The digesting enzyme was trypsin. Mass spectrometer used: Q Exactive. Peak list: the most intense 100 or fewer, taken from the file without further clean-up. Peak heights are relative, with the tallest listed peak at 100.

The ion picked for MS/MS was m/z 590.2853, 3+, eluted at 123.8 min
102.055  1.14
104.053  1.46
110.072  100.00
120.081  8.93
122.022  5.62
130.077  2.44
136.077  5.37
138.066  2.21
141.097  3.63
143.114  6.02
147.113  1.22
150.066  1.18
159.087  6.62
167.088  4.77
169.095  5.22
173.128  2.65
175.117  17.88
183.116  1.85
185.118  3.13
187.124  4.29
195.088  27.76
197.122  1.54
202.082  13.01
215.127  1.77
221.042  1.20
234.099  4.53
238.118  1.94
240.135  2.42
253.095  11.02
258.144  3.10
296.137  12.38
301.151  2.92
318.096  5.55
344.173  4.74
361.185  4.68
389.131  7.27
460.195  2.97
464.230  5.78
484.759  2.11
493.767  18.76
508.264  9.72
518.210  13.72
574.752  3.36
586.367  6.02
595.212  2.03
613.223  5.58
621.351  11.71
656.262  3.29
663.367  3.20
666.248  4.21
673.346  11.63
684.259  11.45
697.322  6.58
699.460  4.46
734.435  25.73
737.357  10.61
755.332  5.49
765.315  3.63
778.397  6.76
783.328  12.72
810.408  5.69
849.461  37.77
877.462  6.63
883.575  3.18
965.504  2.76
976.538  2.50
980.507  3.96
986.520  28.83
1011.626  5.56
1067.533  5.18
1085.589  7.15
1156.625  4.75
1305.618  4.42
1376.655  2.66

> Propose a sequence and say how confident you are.
1) HGTPAC[Methylthio]AVHDLIFWR 99%

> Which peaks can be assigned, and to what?
110.072: H immonium, 120.081: F immonium, 175.117: y1, 195.088: b2, 221.042: internal AC[Methylthio], 253.095: internal HD, 296.137: b3, 318.096: internal PAC[Methylthio], 344.173: y2-NH3, 389.131: internal PAC[Methylthio]A, 464.230: b5, 484.759: y7-H2O 2+, 493.767: y7 2+, 508.264: y3, 518.210: b10 2+, 574.752: b11 2+, 595.212: b6-H2O, 613.223: b6, 621.351: y4, 656.262: a7, 666.248: b7-H2O, 684.259: b7, 734.435: y5, 737.357: y12 2+, 755.332: a8, 765.315: b8-H2O, 783.328: b8, 849.461: y6, 986.520: y7, 1085.589: y8, 1156.625: y9, 1305.618: y10, 1376.655: y11
Likely interfering peptide: SNVVDMLIMR/2 at m/z 589.31, with 202.082: b2, 301.151: b3, 663.367: y5, 778.397: y6, 877.462: y7, 976.538: y8